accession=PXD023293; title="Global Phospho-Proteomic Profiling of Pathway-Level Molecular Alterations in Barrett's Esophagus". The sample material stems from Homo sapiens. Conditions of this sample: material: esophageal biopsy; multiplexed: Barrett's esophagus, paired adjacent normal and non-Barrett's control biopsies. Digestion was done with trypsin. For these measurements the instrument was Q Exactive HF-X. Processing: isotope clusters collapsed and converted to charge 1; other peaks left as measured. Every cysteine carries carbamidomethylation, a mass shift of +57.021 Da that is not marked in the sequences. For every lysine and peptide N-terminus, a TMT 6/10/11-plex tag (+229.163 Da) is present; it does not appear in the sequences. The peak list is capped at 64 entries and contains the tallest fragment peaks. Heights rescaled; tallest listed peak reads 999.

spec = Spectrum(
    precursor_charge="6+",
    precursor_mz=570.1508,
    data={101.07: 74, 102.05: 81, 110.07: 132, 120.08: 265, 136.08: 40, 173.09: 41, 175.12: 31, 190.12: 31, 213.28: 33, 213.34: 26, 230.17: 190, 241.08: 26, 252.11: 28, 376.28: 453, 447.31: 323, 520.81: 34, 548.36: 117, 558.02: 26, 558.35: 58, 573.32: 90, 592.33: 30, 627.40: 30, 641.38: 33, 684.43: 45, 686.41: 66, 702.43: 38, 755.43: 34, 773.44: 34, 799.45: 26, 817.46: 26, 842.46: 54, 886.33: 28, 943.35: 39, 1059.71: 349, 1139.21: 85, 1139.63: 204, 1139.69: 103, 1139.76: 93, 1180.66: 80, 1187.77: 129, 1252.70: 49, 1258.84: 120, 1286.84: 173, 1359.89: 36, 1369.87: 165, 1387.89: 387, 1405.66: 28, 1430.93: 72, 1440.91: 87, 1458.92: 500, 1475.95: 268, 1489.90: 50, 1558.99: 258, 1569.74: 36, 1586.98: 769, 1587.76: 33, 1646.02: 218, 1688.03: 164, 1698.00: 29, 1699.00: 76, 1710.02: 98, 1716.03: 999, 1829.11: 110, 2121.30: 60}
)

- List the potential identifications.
  KKDQVTAQEIFQDNHEDGPTAK
Match confidence: 0.99

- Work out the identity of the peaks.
  101.07 -> Imm-Q, 102.05 -> Imm-E, 110.07 -> Imm-H, 120.08 -> Imm-F, 173.09 -> internal TA, 230.17 -> intact tag, 252.11 -> internal NH, 376.28 -> y1, 447.31 -> y2, 548.36 -> y3, 627.40 -> y4-H2O, 684.43 -> y5-H2O, 702.43 -> y5, 799.45 -> y6-H2O, 817.46 -> y6, 1059.71 -> b3, 1187.77 -> b4, 1258.84 -> a5, 1286.84 -> b5, 1359.89 -> a6, 1369.87 -> b6-H2O, 1387.89 -> b6, 1430.93 -> a7, 1440.91 -> b7-H2O, 1458.92 -> b7, 1558.99 -> a8, 1569.74 -> y12-H2O, 1586.98 -> b8, 1587.76 -> y12, 1688.03 -> a9, 1698.00 -> b9-H2O, 1699.00 -> b9-NH3, 1716.03 -> b9, 1829.11 -> b10